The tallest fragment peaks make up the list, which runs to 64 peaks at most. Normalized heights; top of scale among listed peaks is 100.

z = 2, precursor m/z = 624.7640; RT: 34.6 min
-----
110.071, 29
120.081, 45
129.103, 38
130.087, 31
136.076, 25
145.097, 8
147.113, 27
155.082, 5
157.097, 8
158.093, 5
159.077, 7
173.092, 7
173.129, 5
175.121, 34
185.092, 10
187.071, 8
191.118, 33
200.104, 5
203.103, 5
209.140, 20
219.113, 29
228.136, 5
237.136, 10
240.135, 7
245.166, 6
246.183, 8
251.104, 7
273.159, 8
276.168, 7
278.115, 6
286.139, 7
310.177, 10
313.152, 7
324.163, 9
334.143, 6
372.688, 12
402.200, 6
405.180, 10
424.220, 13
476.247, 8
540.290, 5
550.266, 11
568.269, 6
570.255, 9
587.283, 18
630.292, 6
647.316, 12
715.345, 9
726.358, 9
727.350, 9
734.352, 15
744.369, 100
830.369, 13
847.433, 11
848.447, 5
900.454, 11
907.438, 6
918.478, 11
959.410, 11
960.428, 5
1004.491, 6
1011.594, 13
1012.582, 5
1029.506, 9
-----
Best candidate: ASMEDFYETR [99%]
Modified residues: none | Bonds covered: 7 of 9 | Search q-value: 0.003 | Precursor neutral mass: 1247.513 Da | Order not fixed by the main ion series: A1-S2, Y7-E8
Explained peaks: y1 at 175.12 | y2 at 276.17 | y4 at 568.27 | y5 at 715.35 | y6 at 830.37 | y7 at 959.41 | b2 at 159.08 | y1-NH3 at 158.09 | y4-H2O at 550.27 | immonium F at 120.08 | immonium Y at 136.08
Probably mixed in: AFEGVPPPYDR [z=2] - b2 at 219.11 | b4 at 405.18 | y5 at 647.32 | y6 at 744.37 | y9 at 1029.51

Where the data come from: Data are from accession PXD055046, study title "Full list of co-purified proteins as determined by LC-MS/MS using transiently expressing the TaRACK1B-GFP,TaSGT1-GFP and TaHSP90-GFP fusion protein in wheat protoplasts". Sample from Triticum aestivum. Experimental condition: material: protoplasts; genotype: transient expression of TaSGT1-GFP; treatment: bait TaSGT1-GFP; time: 16 h after transfection; extract: immunoprecipitation eluate. The peptides result from digestion with trypsin. The data were collected using HCD fragmentation.